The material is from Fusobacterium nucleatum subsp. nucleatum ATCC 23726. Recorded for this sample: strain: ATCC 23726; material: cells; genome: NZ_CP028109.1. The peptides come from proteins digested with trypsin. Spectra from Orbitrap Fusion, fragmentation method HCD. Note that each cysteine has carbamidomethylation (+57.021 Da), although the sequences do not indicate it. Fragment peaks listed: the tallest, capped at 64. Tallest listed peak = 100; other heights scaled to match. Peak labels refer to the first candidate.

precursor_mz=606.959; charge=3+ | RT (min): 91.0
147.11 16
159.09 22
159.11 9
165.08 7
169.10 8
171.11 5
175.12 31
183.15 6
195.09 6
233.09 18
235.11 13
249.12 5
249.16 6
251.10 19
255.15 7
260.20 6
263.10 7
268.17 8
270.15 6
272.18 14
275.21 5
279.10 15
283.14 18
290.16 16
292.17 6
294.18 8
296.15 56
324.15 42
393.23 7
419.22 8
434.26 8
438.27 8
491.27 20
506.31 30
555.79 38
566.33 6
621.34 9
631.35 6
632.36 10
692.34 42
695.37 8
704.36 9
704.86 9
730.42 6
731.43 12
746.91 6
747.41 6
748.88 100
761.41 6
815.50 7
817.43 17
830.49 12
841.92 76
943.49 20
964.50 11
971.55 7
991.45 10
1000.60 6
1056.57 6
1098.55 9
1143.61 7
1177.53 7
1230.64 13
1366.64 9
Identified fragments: 147.11 y1, 251.10 a2, 275.21 y2, 279.10 b2, 438.27 y3, 566.33 y4, 695.37 y5, 943.49 y7, 1056.57 y8, 1143.61 y9, 1230.64 y10
Candidate: YDFYSSLTFEQYKK
ID confidence: high
Modified residues: none
Elemental formula: C87H119N17O26
Theoretical neutral mass: 1817.8512 Da
Backbone bonds with an ion: 10 of 13
Taxon: Fusobacterium nucleatum
Precursor neutral mass: 1817.855 Da
Residues whose order the peaks leave open: Y1-D2, F3-Y4, T8-F9